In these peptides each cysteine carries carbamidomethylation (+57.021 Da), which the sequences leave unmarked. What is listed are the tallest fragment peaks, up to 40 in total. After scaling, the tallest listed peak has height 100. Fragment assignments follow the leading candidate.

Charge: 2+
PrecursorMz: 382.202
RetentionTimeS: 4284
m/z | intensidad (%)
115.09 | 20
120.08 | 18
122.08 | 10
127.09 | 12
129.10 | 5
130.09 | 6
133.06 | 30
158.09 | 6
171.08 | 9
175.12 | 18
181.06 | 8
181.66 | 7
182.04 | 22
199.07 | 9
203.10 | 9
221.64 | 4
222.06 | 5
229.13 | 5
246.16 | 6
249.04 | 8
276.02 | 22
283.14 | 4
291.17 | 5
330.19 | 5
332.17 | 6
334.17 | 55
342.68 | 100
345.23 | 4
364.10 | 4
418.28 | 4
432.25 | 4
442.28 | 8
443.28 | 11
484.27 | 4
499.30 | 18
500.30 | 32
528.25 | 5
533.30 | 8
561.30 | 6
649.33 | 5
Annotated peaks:
ion	m/z
y1 +R	175.12
y2 +A	246.16
y3 +V	345.23
y4 +S	432.25
y5 +E	561.30
b2 +TT	203.10
y1-17	158.09
y2-17	229.13
Plausible peptides: {"TTESVAR": "90%"}
Chemical formula: C30H54N10O13
Calculated monoisotopic mass: 762.3872 Da
Explained intensity: 11%
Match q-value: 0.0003
Protein match: Aldehyde dehydrogenase (Rv0147, P96824)

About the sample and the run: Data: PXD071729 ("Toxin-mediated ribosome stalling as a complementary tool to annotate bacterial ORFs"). Source organism: Mycobacterium tuberculosis H37Rv. Proteins were cut into peptides with trypsin. These spectra were measured on Orbitrap Eclipse.